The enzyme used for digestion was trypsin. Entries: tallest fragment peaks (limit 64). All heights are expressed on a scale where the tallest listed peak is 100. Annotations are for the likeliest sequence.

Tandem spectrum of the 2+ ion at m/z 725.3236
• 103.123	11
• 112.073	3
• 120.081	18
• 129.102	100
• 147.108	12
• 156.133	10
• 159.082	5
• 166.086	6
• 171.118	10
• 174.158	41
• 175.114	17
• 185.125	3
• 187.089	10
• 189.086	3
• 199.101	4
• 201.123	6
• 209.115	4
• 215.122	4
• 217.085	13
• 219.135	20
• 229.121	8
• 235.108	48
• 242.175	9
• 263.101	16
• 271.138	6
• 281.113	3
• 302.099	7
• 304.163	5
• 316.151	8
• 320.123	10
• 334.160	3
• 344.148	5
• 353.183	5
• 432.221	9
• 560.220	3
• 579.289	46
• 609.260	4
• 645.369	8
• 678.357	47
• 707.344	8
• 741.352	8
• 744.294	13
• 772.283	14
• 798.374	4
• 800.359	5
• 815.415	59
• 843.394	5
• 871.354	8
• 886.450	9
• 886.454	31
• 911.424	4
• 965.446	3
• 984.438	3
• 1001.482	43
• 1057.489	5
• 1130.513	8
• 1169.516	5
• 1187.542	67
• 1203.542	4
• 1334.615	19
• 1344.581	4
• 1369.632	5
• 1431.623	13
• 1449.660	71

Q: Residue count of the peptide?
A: 12 residues long.

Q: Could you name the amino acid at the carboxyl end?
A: The residue is arginine (R).

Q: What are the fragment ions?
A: 304.163 y2 +ER | 432.221 y3 +Q | 579.289 y4 +F | 678.357 y5 +V | 815.415 y6 +H | 886.454 y7 +A | 1001.482 y8 +D | 1130.513 y9 +E | 1187.542 y10 +G | 1334.615 y11 +F | 263.101 b2 +DF | 320.123 b3 +G | 772.283 b7 | 871.354 b8 +V | 235.108 a2 | 744.294 a7 | 302.099 internal GED | 120.081 imm. F

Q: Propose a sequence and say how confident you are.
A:
* DFGEDAHVFQER, 0.99

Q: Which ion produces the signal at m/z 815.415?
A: m/z 815.415 = y6; the last 6 residues (HVFQER), charge 1+.